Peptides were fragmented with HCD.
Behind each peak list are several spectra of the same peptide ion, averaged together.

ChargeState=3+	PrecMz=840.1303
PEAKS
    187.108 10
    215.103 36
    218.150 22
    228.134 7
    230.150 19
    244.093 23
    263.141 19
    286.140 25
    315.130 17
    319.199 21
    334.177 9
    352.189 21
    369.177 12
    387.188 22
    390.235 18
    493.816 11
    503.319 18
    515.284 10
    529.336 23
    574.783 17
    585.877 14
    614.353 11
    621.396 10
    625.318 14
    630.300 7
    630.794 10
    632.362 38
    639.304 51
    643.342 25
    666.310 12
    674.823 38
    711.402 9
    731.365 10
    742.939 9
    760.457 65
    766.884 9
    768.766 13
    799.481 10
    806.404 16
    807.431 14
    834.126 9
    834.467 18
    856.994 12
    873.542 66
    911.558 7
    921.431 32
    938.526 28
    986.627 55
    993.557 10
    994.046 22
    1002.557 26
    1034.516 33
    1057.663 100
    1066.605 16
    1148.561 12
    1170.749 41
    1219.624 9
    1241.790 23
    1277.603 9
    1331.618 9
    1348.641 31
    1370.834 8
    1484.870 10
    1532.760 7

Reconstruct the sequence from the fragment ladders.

The 3+ precursor ion, m/z 840.1303, has neutral mass 2517.369 Da.

From the C-terminus, the y series, with water plus one proton (19.018) as its origin:
y2 218.150: +199.132 = maybe A + K; order not shown
y3 319.199: +101.049 = T
y4 390.235: +71.036 = A
y5 503.319: +113.084 = L/I
y6 632.362: +129.043 = E
y7 760.457: +128.095 = K
y8 873.542: +113.085 = L/I
y9 986.627: +113.085 = L/I
y10 1057.663: +71.036 = A
y11 1170.749: +113.086 = L/I
y12 1241.790: +71.041 = A
y13 1370.834: +129.044 = E
y14 1484.870: +114.036 = N
End of the y ladder to MH+: 1033.51 = an unresolved gap

The b series goes from the N-terminus, and its starting value is a proton (1.007):
b2 215.103: +214.096 = maybe D + V; order not shown
b3 286.140: +71.037 = A
b4 387.188: +101.048 = T
b5 515.284: +128.096 = K
b6 643.342: +128.058 = Q
b7 806.404: +163.062 = Y
b8 921.431: +115.027 = D
b9 1034.516: +113.085 = L/I
b10 1148.561: +114.045 = N
b11 1277.603: +129.042 = E
b12 1348.641: +71.038 = A
b14 1532.760: +184.119 = maybe A + L/I; order not shown

Combined: [gap 214.096]ATKQYDLNEALALLKELAT[gap 199.132]. These steps give only the mass of each gap. Leu and Ile weigh the same, so both are written L.

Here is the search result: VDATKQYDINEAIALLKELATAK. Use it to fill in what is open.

214.096 = VD (calculated 214.095)
199.132 = AK (calculated 199.132)
Its calculated mass is 2517.369 Da, and the precursor gives 2517.369.

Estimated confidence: 0.99
Assignments:
a2 187.108
b2 215.103
y2 218.150
IN internal 228.134
TK internal 230.150
NE internal 244.093
b3 286.140
NEA internal 315.130
y3 319.199
b4-H2O 369.177
b4 387.188
y4 390.235
y9++ 493.816
y5 503.319
b5 515.284
y10++ 529.336
b10++ 574.783
y11++ 585.877
y6-H2O 614.353
y12++ 621.396
b11-H2O++ 630.300
b11-NH3++ 630.794
y6 632.362
b11++ 639.304
b6 643.342
b12-NH3++ 666.310
b12++ 674.823
b13++ 731.365
y14++ 742.939
y7 760.457
b14++ 766.884
y21+++ 768.766
y15++ 799.481
b7 806.404
precursor-H2O+++ 834.126
precursor-H2O+++ M+1 834.467
y16++ 856.994
y8 873.542
b8 921.431
y17++ 938.526
y9 986.627
y18-H2O++ 993.557
y18-NH3++ 994.046
y18++ 1002.557
b9 1034.516
y10 1057.663
y19++ 1066.605
b10 1148.561
y11 1170.749
y12 1241.790
b11 1277.603
b12-NH3 1331.618
b12 1348.641
y13 1370.834
y14 1484.870
b14 1532.760